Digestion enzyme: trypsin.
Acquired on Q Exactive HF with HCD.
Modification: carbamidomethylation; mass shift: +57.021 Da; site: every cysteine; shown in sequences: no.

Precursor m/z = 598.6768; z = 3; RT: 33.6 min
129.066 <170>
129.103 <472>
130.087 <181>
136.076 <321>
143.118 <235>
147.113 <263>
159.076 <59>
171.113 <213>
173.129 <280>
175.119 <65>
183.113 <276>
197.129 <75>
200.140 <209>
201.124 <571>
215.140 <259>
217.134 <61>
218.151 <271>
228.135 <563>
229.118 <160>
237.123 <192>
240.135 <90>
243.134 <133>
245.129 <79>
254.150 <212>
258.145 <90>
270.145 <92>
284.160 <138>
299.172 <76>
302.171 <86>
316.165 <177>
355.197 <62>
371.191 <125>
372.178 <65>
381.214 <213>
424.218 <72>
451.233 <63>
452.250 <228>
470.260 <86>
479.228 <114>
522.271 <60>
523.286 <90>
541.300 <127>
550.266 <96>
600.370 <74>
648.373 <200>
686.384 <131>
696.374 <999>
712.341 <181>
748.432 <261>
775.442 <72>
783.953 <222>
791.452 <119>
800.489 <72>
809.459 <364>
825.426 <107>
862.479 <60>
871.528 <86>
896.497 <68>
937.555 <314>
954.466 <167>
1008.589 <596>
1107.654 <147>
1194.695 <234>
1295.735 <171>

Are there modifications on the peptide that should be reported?
No modification to report.

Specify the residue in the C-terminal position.
K, that is, lysine.

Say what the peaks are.
y(1)+ +K (147.113); y(2)+ +A (218.151); y(3)+ +Y (381.214); y(4)+ +A (452.250); y(6)+ +PF (696.374); y(7)+ +L (809.459); y(8)+ +K (937.555); y(9)+ +A (1008.589); y(10)+ +V (1107.654); y(11)+ +S (1194.695); y(12)+ +T (1295.735); y(12)++ (648.373); y(14)++ +SL (748.432); y(15)++ +A (783.953); b(2)+ +GA (129.066); b(3)+ +V (228.135); b(4)+ +A (299.172); y(1)-H2O+ (129.103); y(1)-NH3+ (130.087); y(2)-NH3+ (201.124); y(15)-NH3++ (775.442); a(3)+ (200.140); AV-CO internal (143.118); AS internal (159.076); AV internal (171.113); LT-H2O internal (197.129); LT internal (215.140); PF-CO internal (217.134); VAS-H2O internal (240.135); PF internal (245.129); VAS internal (258.145); SLT-H2O internal (284.160); SLT internal (302.171); PFA internal (316.165); PFAY internal (479.228); PFAYA internal (550.266); Imm-Y (136.076)

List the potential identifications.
{"GAVASLTSVAKLPFAYAK": "almost certain"}